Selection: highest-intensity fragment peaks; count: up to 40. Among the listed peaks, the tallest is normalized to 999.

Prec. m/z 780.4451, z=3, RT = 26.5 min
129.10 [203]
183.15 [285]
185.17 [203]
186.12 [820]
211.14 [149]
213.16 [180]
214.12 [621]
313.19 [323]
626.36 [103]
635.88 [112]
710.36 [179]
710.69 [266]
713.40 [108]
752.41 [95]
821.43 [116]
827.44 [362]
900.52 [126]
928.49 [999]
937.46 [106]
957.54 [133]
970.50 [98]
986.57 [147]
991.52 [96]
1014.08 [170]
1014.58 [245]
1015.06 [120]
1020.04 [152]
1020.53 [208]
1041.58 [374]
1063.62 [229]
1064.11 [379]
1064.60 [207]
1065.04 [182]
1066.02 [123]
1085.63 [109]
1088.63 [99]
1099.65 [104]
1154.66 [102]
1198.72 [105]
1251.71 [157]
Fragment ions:
- 713.40: y7
- 827.44: y8 +N
- 928.49: y9 +T
- 1041.58: y10 +I
- 1154.66: y11 +L
- 1251.71: y12 +P
- 626.36: y12²⁺
- 957.54: y18²⁺
- 1014.08: y19²⁺ +L
- 1063.62: y20²⁺ +V
- 214.12: b2 +NV
- 313.19: b3 +V
- 1088.63: b10
- 186.12: a2
- 183.15: int(PL-CO)
- 185.17: int(VL-CO)
- 211.14: int(PL)
- 213.16: int(VL)
- 1014.58: y19²⁺ M+1
- 1064.11: y20²⁺ M+1
Assignment: NVVLDKKFGSPLITNDGVT(-h2o)IAR
Conf.: very low
Other candidates: NVVLDKKFGSPLITND(-h2o)GVTIAR - very low
The doubt is over which residue is modified.
Neutral mass: 2338.313 Da

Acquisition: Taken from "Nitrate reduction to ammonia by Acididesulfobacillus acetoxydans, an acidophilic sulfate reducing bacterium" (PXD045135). Biological source: Acididesulfobacillus acetoxydans. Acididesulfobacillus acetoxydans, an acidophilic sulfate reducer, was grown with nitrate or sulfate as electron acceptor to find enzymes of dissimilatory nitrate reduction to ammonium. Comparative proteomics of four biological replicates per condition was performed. Sample details: strain: DSM 29876; material: cells; medium: anoxic basal medium with glycerol and yeast extract; time: mid-exponential phase; treatment: sulfate as electron acceptor (20 mM sulfate). The protein sample was treated with trypsin for digestion. Fragmentation by HCD; spectra measured on Orbitrap Exploris 480.